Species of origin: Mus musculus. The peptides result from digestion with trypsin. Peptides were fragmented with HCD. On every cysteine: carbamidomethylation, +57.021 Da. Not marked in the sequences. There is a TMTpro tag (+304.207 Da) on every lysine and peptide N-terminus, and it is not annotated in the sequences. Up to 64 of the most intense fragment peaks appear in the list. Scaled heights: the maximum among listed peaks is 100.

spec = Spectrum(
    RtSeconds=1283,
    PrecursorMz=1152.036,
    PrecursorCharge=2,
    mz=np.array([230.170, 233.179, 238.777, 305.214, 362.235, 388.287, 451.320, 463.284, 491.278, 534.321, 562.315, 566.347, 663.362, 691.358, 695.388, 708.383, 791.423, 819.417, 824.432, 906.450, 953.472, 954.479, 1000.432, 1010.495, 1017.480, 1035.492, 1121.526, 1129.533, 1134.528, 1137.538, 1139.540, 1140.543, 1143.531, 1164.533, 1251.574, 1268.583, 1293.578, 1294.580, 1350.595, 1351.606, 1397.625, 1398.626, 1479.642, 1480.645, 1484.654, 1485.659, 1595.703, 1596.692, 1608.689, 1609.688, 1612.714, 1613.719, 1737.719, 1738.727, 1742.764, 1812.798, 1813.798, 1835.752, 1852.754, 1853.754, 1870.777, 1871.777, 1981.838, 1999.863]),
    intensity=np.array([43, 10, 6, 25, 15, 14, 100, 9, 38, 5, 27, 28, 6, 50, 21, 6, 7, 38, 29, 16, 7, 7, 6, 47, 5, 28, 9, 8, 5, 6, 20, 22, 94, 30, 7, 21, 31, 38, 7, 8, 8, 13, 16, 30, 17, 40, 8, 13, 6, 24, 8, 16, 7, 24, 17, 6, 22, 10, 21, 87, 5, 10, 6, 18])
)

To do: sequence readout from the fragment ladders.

The precursor m/z of 1152.036 at charge 2+ translates to a neutral mass of 2302.057 Da.

y series from the C-terminal end, starting value H2O + H+ (19.018):
y1 451.320: +432.302 = K(+304.21)
y2 566.347: +115.027 = D
y3 695.388: +129.041 = E
y4 824.432: +129.044 = E
y5 953.472: +129.040 = E
y6 1010.495: +57.023 = G
y7 1139.540: +129.045 = E
y8 1268.583: +129.043 = E
y9 1397.625: +129.042 = E
y10 1484.654: +87.029 = S
y11 1612.714: +128.060 = Q
y13 1812.798: +200.084 = possibly A + E
Last y ion to MH+: 490.27 = possibly W, or A + D, or E + G, after taking off the terminal +304.21

b ions: N-terminus first, starting mass one proton (1.007):
b1 362.235: +361.228 = G with the terminal +304.21
b2 491.278: +129.043 = E
b3 562.315: +71.037 = A
b4 691.358: +129.043 = E
b5 819.417: +128.059 = Q
b6 906.450: +87.033 = S
b7 1035.492: +129.042 = E
b8 1164.533: +129.041 = E
b9 1293.578: +129.045 = E
b10 1350.595: +57.017 = G
b11 1479.642: +129.047 = E
b12 1608.689: +129.047 = E
b13 1737.719: +129.030 = E
b14 1852.754: +115.035 = D
From the last b ion to the whole peptide (MH+, less water): 432.30 = K(+304.21)

Calculated mass 2302.058 Da; matched peptide GEAEQSEEEGEEEDK.

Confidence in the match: very strong
Interpreted peaks: 305.214 intact tag, 362.235 b1, 451.320 y1, 463.284 a2, 491.278 b2, 534.321 a3, 562.315 b3, 566.347 y2, 663.362 a4, 691.358 b4, 695.388 y3, 791.423 a5, 819.417 b5, 824.432 y4, 906.450 b6, 953.472 y5, 954.479 y5 isotope, 1010.495 y6, 1017.480 b7-H2O, 1035.492 b7, 1121.526 y7-H2O, 1139.540 y7, 1140.543 y7 isotope, 1143.531 precursor-NH3++, 1164.533 b8, 1268.583 y8, 1293.578 b9, 1294.580 b9 isotope, 1350.595 b10, 1351.606 b10 isotope, 1397.625 y9, 1398.626 y9 isotope, 1479.642 b11, 1484.654 y10, 1608.689 b12, 1612.714 y11, 1737.719 b13, 1812.798 y13, 1852.754 b14